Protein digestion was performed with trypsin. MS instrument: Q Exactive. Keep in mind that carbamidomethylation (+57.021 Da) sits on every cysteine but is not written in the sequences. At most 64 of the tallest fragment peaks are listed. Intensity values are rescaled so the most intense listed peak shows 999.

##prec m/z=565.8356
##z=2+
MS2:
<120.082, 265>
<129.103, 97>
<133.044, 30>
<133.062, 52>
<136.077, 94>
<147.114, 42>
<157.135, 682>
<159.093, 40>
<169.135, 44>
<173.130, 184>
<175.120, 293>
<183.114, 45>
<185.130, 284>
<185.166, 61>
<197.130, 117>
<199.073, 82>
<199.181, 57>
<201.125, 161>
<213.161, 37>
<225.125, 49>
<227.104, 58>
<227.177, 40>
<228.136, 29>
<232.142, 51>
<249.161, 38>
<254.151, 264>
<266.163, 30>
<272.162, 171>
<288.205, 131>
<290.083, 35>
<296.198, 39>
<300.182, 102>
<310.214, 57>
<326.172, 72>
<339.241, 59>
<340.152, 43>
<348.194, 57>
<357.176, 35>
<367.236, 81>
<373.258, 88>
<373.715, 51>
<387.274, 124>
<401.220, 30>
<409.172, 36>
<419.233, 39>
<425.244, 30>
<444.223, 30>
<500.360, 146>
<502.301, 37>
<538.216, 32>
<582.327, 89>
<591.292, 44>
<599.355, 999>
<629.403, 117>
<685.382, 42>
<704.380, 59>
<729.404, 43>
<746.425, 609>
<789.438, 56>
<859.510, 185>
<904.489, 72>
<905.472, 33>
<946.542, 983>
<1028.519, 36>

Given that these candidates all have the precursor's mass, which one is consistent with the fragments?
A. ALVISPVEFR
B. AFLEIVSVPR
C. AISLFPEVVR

Pick C, AISLFPEVVR. For the b and y ions, the match counts are 3 for A, 1 for B and 11 for C.

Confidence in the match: secure, 99%
Interpreted peaks:
120.08 → immonium F
157.14 → a2
173.13 → int(IS-CO)
175.12 → y1
183.11 → int(IS-H2O)
185.13 → b2
201.13 → int(IS)
227.10 → int(PE)
254.15 → b3-H2O
272.16 → b3
300.18 → y5++
326.17 → int(PEV)
348.19 → int(SLF)
367.24 → b4-H2O
373.26 → y3
373.72 → y6++
425.24 → int(PEVV)
502.30 → y4
582.33 → y5-NH3
599.36 → y5
729.40 → y6-NH3
746.43 → y6
859.51 → y7
946.54 → y8